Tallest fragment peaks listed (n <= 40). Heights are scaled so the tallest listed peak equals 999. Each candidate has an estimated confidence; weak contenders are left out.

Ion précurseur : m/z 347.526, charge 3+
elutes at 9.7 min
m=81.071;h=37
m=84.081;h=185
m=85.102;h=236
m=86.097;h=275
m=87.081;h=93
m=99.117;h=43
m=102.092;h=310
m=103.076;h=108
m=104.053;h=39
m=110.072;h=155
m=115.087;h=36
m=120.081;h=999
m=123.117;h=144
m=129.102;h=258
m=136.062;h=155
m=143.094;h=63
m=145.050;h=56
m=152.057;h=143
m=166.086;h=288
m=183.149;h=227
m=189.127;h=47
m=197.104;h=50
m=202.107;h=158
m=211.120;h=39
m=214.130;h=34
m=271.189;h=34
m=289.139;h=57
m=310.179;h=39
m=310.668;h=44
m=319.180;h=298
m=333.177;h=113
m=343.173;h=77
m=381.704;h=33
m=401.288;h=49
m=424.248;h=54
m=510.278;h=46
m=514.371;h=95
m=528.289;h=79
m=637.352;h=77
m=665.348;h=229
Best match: GRLNSHPIF, probability 99%
Mods: none
Formula: C47H73N15O12
Bond coverage: 5 of 8
Protein: Cation-independent mannose-6-phosphate receptor (IGF2R, P11717)
Protein's organism: Homo sapiens
Order taken from the database: G1-R2, L3-S5
Identified fragments:
m=81.071;h=37 [none]
m=84.081;h=185 [none]
m=85.102;h=236 [none]
m=86.097;h=275 [imm. L/I]
m=87.081;h=93 [none]
m=99.117;h=43 [none]
m=102.092;h=310 [none]
m=103.076;h=108 [none]
m=104.053;h=39 [none]
m=110.072;h=155 [imm. H]
m=115.087;h=36 [none]
m=120.081;h=999 [imm. F]
m=123.117;h=144 [none]
m=129.102;h=258 [none]
m=136.062;h=155 [none]
m=143.094;h=63 [none]
m=145.050;h=56 [none]
m=152.057;h=143 [none]
m=166.086;h=288 [y1]
m=183.149;h=227 [none]
m=189.127;h=47 [none]
m=197.104;h=50 [b2-NH3]
m=202.107;h=158 [none]
m=211.120;h=39 [none]
m=214.130;h=34 [b2]
m=271.189;h=34 [none]
m=289.139;h=57 [none]
m=310.179;h=39 [none]
m=310.668;h=44 [none]
m=319.180;h=298 [none]
m=333.177;h=113 [b6 2+]
m=343.173;h=77 [none]
m=381.704;h=33 [b7 2+]
m=401.288;h=49 [none]
m=424.248;h=54 [none]
m=510.278;h=46 [b5-H2O]
m=514.371;h=95 [none]
m=528.289;h=79 [b5]
m=637.352;h=77 [a6]
m=665.348;h=229 [b6]

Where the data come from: Sampled organism(s): Homo sapiens. Sample details: material: kidney tumour tissue; clinical group: renal cell carcinoma; extract: HLA class I immunopeptides (W6/32 immunoprecipitation); fraction: 3. The analysis was done without digesting the sample with a protease. Acquired on Q Exactive HF.